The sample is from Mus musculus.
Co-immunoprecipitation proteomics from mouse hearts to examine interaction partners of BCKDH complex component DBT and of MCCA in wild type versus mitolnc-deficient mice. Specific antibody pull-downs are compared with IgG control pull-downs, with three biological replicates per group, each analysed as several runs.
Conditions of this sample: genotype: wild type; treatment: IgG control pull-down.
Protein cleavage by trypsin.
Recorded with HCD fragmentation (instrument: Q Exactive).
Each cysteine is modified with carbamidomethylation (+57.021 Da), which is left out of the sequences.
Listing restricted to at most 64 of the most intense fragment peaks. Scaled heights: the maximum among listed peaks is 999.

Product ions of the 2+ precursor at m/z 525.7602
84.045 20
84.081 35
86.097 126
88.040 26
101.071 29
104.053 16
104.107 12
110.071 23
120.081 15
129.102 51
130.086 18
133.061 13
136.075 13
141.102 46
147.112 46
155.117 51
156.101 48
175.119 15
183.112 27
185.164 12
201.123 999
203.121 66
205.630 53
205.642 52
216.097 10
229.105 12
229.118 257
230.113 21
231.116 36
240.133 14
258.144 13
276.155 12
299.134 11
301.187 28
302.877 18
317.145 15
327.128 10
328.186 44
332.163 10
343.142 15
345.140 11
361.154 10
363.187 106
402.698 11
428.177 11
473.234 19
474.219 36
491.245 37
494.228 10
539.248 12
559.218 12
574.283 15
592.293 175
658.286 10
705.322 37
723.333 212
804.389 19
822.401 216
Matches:
* DIVMTQSQ[+0.9840]K, probability 0.99
PTMs: deamidation on Q8 | Precursor error: -0.4 ppm | Explained intensity: 85% | Bonds covered: 7 of 8
Peak labels:
84.045 20 imm(Q-NH3)
84.081 35 imm(K-NH3)
86.097 126 imm(L/I)
88.040 26 a1+
101.071 29 imm(Q)
104.053 16 imm(M)
104.107 12 n/a
110.071 23 n/a
120.081 15 n/a
129.102 51 y1-H2O+
130.086 18 y1-NH3+
133.061 13 n/a
136.075 13 n/a
141.102 46 n/a
147.112 46 y1+
155.117 51 n/a
156.101 48 n/a
175.119 15 n/a
183.112 27 n/a
185.164 12 n/a
201.123 999 a2+
203.121 66 internal VM-CO
205.630 53 n/a
205.642 52 n/a
216.097 10 internal QS
229.105 12 n/a
229.118 257 b2+
230.113 21 internal TQ
231.116 36 internal VM
240.133 14 n/a
258.144 13 y2-H2O+
276.155 12 y2+
299.134 11 internal TQS-H2O
301.187 28 n/a
302.877 18 n/a
317.145 15 internal TQS
327.128 10 internal QSQ[+0.9840]-H2O
328.186 44 b3+
332.163 10 internal VMT
343.142 15 internal MTQ-H2O
345.140 11 internal QSQ[+0.9840]
361.154 10 internal MTQ
363.187 106 y3+
402.698 11 y7-H2O++
428.177 11 n/a
473.234 19 y4-H2O+
474.219 36 y4-NH3+
491.245 37 y4+
494.228 10 n/a
539.248 12 n/a
559.218 12 n/a
574.283 15 y5-H2O+
592.293 175 y5+
658.286 10 n/a
705.322 37 y6-H2O+
723.333 212 y6+
804.389 19 y7-H2O+
822.401 216 y7+